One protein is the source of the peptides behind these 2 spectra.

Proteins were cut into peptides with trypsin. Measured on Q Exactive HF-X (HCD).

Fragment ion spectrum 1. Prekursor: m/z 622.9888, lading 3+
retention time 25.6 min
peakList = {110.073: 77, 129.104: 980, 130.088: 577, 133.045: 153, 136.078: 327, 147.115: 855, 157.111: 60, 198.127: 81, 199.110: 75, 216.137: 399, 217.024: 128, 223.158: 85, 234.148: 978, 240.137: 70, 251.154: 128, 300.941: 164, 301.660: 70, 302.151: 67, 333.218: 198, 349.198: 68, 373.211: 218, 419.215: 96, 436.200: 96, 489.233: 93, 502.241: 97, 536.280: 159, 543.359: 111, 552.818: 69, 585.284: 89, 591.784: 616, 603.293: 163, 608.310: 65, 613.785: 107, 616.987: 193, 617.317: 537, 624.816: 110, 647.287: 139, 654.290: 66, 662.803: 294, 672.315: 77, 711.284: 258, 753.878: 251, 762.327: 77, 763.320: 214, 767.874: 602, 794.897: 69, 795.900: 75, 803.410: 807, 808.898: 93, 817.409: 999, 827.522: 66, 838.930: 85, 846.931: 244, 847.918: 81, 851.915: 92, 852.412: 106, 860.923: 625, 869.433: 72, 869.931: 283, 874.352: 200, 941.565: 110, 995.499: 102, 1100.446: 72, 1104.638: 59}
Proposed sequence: RSNSGTC[Carbamidomethyl]YNQRPIVSK
Confidence in the match: very high
Matched peaks: 129.10 y1-18; 130.09 y1-17; 133.05 imm C(cam); 136.08 imm Y; 147.12 y1; 216.14 y2-18; 234.15 y2; 302.15 b6^2; 333.22 y3; 502.24 b5; 543.36 y5; 552.82 y9^2; 585.28 b6-18; 603.29 b6; 616.99 prec-18^3; 617.32 prec-17^3; 654.29 b11-17^2; 662.80 b11^2; 763.32 b7; 767.87 b13^2; 803.41 y14-18^2; 808.90 b14-17^2; 817.41 b14^2; 827.52 y7; 851.92 b15-18^2; 852.41 b15-17^2; 860.92 b15^2; 941.57 y8; 1104.64 y9

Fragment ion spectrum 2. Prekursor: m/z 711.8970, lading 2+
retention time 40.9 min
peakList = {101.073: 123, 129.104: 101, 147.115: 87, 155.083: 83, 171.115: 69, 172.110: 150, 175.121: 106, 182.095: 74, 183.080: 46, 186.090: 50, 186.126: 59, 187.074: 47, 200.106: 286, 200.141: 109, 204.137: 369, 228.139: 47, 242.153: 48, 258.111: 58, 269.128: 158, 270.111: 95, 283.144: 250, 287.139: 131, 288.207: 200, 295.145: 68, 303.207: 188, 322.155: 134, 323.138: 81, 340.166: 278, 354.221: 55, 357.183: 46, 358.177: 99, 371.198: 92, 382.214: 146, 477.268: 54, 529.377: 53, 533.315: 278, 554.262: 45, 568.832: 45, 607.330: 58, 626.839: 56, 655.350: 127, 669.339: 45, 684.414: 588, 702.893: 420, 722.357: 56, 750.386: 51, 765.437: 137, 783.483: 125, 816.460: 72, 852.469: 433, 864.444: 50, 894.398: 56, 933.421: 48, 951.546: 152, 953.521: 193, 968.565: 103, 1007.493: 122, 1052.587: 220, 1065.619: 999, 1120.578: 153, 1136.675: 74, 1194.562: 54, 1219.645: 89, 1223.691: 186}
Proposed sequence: IGAEVHDGDLLVGK
Confidence in the match: very high
Matched peaks: 129.10 y1-18; 147.12 y1; 171.12 b2; 186.13 y2-18; 204.14 y2; 242.15 b3; 258.11 internal GAE; 303.21 y3; 357.18 internal GAEV; 371.20 b4; 477.27 y9^2; 529.38 y5; 607.33 b6; 626.84 y12^2; 655.35 y13^2; 702.89 prec-18^2; 722.36 b7; 816.46 y8; 953.52 y9; 1007.49 b10; 1052.59 y10; 1120.58 b11; 1219.65 b12

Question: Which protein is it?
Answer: DNA-directed RNA polymerase subunit beta (rpoB, A0AAW8RC42, Carnobacterium divergens).

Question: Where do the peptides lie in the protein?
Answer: RSNSGTCYNQRPIVSK (716-731), IGAEVHDGDLLVGK (831-844).

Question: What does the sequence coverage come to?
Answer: The protein has 1194 residues and they cover 30 of them (3%).